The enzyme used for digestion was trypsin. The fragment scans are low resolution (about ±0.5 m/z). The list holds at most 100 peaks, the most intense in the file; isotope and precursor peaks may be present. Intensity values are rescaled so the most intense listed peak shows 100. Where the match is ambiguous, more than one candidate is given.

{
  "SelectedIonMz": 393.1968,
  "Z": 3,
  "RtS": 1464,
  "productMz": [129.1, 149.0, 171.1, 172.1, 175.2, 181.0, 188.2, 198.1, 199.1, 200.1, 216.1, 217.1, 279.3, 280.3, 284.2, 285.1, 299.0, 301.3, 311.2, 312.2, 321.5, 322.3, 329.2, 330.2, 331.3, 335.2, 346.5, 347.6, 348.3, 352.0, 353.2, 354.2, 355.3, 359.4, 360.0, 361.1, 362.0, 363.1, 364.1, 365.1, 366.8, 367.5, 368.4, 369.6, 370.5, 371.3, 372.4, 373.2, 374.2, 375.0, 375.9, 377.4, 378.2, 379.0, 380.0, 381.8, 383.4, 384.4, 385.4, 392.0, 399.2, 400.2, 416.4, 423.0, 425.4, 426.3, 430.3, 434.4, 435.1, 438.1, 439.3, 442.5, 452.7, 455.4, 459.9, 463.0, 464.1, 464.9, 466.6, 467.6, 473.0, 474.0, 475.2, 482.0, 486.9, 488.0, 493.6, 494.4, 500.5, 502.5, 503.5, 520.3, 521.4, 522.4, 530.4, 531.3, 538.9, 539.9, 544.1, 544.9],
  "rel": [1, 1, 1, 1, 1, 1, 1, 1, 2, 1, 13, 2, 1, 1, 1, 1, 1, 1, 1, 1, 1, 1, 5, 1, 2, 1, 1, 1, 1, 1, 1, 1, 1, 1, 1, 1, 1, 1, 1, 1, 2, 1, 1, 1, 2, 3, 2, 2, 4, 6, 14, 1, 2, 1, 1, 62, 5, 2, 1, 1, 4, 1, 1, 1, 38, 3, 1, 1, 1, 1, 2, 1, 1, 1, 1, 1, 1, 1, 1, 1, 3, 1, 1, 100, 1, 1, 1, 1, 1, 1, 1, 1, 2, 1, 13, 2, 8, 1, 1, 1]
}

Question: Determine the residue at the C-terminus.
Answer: The residue is arginine (R).

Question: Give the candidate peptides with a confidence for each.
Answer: TNLSTNEKDR, firm, 99%

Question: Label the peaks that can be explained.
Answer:
  381.8 y6++
  425.4 y7++
  482.0 y8++
  538.9 y9++
  216.1 b2+
  329.2 b3+
  399.2 b4-NH3+
  400.2 b4-NH3+ isotope

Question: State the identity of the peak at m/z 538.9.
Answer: m/z 538.9 is y9++: the last 9 residues (NLSTNEKDR), charge 2+.

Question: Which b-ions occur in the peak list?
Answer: b2 and b3.

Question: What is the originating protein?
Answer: Chromosome assembly-related protein (NCTC9828_00411, A0AB74H2C4, Streptococcus agalactiae), residues 127 to 136 (shared; other genes: 3).